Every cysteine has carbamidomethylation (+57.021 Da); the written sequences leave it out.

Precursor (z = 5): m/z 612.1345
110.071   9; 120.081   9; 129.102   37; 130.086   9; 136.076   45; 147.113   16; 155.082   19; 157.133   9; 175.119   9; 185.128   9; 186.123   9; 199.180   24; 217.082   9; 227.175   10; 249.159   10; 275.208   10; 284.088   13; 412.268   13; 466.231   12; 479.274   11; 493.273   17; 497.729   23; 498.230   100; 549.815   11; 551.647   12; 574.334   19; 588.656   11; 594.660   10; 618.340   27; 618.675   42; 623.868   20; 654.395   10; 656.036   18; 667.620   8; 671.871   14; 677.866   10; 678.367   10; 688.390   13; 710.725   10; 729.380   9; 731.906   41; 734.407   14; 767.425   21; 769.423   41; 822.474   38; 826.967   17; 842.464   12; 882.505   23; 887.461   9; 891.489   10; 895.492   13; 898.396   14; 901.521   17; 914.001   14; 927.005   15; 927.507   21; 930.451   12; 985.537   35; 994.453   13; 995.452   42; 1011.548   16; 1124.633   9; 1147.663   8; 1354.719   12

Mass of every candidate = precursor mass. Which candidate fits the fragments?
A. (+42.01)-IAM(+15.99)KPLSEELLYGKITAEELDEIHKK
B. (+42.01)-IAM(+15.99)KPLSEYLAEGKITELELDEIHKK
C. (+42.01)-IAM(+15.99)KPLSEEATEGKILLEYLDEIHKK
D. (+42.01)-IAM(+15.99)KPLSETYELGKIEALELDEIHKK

Answer: B
Number of matched b and y ions: 8 for A, 18 for B, 6 for C and 8 for D.

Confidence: 90%
Fragment annotation: [(136.076, "imm. Y"), (618.675, "y16+++ isotope"), (769.423, "y6"), (129.102, "y1-H2O"), (618.340, "y16+++"), (882.505, "y7"), (927.507, "y16++ isotope"), (656.036, "y17+++"), (826.967, "y14++"), (1011.548, "y8"), (147.113, "y1"), (927.005, "y16++"), (734.407, "y12++"), (412.268, "y3"), (1354.719, "y11"), (551.647, "y14+++"), (654.395, "y5"), (275.208, "y2"), (891.489, "y15++"), (594.660, "y15+++"), (678.367, "y11++ isotope"), (677.866, "y11++"), (130.086, "y1-NH3"), (110.071, "imm. H"), (1124.633, "y9")]